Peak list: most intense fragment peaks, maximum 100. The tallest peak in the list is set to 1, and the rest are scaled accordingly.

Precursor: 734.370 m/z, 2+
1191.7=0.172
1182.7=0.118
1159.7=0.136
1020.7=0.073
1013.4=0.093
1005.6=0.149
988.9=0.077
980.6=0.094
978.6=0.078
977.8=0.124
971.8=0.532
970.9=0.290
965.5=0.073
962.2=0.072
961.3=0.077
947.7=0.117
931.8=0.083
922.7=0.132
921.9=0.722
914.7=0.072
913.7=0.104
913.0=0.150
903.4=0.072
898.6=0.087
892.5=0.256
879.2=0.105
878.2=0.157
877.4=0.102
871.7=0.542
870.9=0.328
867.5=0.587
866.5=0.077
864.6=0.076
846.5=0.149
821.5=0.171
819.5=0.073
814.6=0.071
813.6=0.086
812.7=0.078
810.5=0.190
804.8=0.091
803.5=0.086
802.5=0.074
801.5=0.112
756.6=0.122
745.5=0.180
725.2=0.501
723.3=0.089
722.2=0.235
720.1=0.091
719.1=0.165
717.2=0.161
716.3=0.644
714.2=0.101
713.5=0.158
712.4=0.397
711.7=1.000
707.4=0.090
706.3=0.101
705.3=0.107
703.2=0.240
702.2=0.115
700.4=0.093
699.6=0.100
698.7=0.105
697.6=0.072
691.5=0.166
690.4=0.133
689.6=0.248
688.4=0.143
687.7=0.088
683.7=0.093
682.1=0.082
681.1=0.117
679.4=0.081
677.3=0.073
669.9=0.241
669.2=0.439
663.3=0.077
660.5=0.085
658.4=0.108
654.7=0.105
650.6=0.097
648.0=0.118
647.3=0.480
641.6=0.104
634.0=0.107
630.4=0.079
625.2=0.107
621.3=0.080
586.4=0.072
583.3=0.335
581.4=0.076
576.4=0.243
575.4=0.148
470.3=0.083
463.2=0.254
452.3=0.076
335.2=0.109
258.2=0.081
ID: [+57.0215]-DITTLGYAIQC[+57.0215]R, low; or D[+57.0215]ITTLGYAIQC[+57.0215]R, very low
The doubt is over which residue is modified.
Peak identities (best match):
a2	258.2
y2	335.2
y3	463.2
b4-H2O	470.3
y4	576.4
y5	647.3
b6	658.4
precursor-H2O^2	725.2
b7-H2O	803.5
y6	810.5
b7	821.5
a8	864.6
y7	867.5
b8	892.5
y8	980.6
b9	1005.6
y10	1182.7

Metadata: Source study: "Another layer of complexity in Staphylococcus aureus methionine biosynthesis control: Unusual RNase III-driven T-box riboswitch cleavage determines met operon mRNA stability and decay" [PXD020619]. The sample was taken from Staphylococcus aureus subsp. aureus str. Newman. The sample: strain: Newman; material: cells; medium: chemically defined medium without methionine; treatment: methionine addition after methionine deprivation; dose: 10 mM methionine; time: 60 min after methionine addition; method: Orbitrap Elite, label-free. Digestion was done with trypsin. Precursors were fragmented using CID. Fragment tolerance: 0.5 m/z.